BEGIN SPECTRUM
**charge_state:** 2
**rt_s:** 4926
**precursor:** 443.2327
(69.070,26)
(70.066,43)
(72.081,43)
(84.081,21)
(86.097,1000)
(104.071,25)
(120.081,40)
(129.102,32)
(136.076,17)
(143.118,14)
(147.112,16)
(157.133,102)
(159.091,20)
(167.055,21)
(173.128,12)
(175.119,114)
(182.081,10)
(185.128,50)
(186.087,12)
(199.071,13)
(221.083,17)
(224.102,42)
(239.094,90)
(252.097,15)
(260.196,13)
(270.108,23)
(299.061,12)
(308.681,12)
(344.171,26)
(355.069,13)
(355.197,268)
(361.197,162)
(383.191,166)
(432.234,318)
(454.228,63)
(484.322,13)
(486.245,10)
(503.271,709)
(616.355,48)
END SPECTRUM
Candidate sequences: {"(-17.03)-QSAIAAWR": "very strong, 99%"}
Modifications: cyclisation to pyroglutamate on the N-terminus
Mass error: +0.4 ppm
Bonds covered: 6 of 7
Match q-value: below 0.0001
Protein match: Argonaute (CNAG_04609, J9VW13)
Position in protein: 434-441
Organism: Cryptococcus neoformans
Fragment matches: Imm-L/I 86.097 | int. AI-CO 157.133 | Imm-W 159.091 | y1 175.119 | int. AI 185.128 | b2 199.071 | b3-H2O 252.097 | b3 270.108 | y5^2+ 308.681 | y2-NH3 344.171 | a4 355.197 | y2 361.197 | b4 383.191 | y3 432.234 | b5 454.228 | y4-NH3 486.245 | y4 503.271 | y5 616.355

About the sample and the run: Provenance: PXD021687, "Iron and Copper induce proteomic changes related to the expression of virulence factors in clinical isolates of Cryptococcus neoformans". The sample under study is from Cryptococcus neoformans VNI. Experimental condition: strain: clinical isolate 2807 (VNI); material: cytoplasmic protein extract of yeast cells; medium: minimal medium. Enzyme used for proteolysis: trypsin. The mass spectrometer was Q Exactive HF.